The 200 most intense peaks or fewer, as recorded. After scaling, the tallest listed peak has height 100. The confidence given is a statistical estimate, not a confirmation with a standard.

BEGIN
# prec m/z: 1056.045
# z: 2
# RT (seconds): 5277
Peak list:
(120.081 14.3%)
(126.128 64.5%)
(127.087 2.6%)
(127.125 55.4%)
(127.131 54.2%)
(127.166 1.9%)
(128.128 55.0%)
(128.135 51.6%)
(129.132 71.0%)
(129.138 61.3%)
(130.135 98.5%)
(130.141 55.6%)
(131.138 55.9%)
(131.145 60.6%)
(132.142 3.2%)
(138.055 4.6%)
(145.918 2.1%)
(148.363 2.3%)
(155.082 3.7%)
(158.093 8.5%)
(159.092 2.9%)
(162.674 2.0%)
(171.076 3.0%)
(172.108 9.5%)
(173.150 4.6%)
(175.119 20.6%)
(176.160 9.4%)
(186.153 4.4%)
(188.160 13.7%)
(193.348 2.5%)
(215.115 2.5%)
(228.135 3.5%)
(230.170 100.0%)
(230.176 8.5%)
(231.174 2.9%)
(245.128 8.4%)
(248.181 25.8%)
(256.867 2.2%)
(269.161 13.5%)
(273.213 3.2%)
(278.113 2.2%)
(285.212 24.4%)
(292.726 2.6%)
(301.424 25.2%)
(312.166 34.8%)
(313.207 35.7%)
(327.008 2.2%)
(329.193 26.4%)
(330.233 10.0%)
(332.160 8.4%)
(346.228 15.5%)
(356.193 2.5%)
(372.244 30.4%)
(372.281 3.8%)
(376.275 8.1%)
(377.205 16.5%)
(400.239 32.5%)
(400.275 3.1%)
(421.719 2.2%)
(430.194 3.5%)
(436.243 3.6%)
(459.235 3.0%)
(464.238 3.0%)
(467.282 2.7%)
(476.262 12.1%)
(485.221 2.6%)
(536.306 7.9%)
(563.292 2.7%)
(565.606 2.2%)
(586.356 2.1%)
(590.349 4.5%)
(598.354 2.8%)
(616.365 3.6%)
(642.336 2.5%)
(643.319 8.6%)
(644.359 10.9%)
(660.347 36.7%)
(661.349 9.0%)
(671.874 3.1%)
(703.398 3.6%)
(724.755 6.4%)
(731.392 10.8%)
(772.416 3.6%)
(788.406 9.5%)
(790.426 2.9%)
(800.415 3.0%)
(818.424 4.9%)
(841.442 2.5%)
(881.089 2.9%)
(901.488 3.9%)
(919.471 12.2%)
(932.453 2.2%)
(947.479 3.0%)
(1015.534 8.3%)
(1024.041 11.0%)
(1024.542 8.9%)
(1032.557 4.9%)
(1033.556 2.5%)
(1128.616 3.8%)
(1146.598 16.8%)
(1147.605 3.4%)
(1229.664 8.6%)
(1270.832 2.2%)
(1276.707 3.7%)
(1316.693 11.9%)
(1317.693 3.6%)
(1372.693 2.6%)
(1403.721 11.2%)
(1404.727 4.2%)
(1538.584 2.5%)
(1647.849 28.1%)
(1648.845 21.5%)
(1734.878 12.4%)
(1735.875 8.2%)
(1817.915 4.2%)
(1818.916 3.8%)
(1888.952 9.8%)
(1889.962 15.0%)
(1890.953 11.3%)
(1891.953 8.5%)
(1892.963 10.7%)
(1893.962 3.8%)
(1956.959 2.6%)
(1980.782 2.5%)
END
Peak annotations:
175.119 y1
329.193 y3
476.262 y4
563.292 y5
660.347 y6
788.406 y7
901.488 y8
1015.534 y9
1128.616 y10
1229.664 y11
1316.693 y12
1403.721 y13
1647.849 y15
1734.878 y16
377.205 b1
464.238 b2
158.093 y1-17
215.115 y2-17
312.166 y3-17
459.235 y4-17
642.336 y6-18
643.319 y6-17
400.239 b2-64
644.359 b4-64
731.392 b5-64
818.424 b6-64
919.471 b7-64
1032.557 b8-64
1146.598 b9-64
436.243 a2
1024.041 parent-64(2+)
332.160 int SPF
356.193 int NLQ
120.081 Imm-F
230.170 cleaved tag
126.128 tag reporter
127.125 tag reporter
127.131 tag reporter
128.128 tag reporter
128.135 tag reporter
129.132 tag reporter
129.138 tag reporter
130.135 tag reporter
130.141 tag reporter
131.138 tag reporter
131.145 tag reporter
132.142 tag reporter M+1
231.174 cleaved tag M+1
661.349 y6 M+1
1024.542 parent-64(2+) M+1
1033.556 b8-64 M+1
1147.605 b9-64 M+1
1317.693 y12 M+1
1404.727 y13 M+1
1648.845 y15 M+1
1735.875 y16 M+1
Rank 1: [+229.1629]-M[+15.9949]SPFSSTLNLQPSFPGR
Conf.: confident, 99%
Could also be: none in contention
Chemical formula: C91[13C]4H148N23[15N]O28S
Calculated monoisotopic mass: 2110.0720 Da
Intensity explained: 74%
Backbone bonds with an ion: 14 of 16
Source protein: E3 ubiquitin-protein ligase TRIM9 (Trim9, Q8C7M3)
Species: Mus musculus
Order not shown by the fragments: P3-F4, P15-G16

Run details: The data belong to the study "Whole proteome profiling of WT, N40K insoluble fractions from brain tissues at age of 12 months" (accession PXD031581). Source organism: Mus musculus. Hippocampus extracted with RIPA; insoluble pellet in 8 M urea/2% SDS, in-gel digestion, TMT labeling, basic pH RP-HPLC into 80 fractions, 2.5 h C18 nanoLC gradient, Q Exactive HF data-dependent MS/MS. Sample details: run type: fraction series; material: hippocampus; time: 12 months of age; extract: RIPA-insoluble fraction (8 M urea, 2% SDS); tmt mix: wild type and N40K transgenic; fraction: 30. Digested with trypsin. Fragmentation was carried out by HCD, with Q Exactive HF as the instrument.